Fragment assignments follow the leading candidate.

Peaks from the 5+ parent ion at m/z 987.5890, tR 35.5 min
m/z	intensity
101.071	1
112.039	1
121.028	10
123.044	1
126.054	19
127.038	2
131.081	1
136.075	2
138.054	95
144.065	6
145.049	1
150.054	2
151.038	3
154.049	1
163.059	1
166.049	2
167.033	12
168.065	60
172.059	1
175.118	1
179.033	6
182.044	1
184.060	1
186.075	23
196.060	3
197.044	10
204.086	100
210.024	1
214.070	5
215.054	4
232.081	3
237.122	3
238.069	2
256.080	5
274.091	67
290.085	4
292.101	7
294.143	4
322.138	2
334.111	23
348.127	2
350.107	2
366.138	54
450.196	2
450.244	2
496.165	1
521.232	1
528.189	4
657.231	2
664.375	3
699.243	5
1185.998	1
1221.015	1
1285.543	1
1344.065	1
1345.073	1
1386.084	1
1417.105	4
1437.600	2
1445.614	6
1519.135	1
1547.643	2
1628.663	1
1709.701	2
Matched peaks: nothing assigned
Candidate: none found

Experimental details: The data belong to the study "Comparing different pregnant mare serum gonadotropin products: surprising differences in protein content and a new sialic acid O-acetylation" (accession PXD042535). Sample organism: Equus caballus. Recorded for this sample: material: pregnant mare serum gonadotropin product; product: company B. Protein digestion was performed with trypsin. Source instrument: Q Exactive.